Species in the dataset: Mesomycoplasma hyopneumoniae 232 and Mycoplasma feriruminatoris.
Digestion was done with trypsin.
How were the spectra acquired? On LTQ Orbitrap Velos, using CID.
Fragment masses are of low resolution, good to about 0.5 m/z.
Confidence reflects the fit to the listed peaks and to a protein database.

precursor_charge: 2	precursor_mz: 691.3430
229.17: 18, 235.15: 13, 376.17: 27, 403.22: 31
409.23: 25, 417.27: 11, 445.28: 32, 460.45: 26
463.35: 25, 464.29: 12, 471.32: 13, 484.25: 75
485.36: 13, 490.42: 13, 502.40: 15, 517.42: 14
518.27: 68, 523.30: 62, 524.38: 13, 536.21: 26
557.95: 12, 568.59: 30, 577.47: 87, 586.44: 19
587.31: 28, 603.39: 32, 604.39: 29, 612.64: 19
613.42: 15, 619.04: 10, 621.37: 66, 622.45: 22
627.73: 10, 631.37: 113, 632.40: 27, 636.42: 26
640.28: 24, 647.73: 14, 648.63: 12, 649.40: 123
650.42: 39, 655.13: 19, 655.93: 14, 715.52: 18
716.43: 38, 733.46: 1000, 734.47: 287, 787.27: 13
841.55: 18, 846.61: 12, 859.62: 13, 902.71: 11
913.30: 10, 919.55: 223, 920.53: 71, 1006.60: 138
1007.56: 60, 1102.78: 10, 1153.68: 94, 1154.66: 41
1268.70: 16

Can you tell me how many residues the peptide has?
The peptide is 11 residues long.

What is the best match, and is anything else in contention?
{"IDFSWPINFDK": 0.99}

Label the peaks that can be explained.
376.17,b3
409.23,y3
445.28,b4-H2O
460.45,y7++
463.35,b4
523.30,y4
524.38,y4 13C
577.47,y9++
621.37,a5
631.37,b5-H2O
632.40,b5-H2O 13C
636.42,y5
649.40,b5
650.42,b5 13C
716.43,y6-NH3
733.46,y6
734.47,y6 13C
919.55,y7
920.53,y7 13C
1006.60,y8
1007.56,y8 13C
1153.68,y9
1154.66,y9 13C

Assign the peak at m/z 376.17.
The ion at m/z 376.17 is b3, corresponding to the first 3 residues (IDF), charge 1+.

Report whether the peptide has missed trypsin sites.
Missed sites: 0.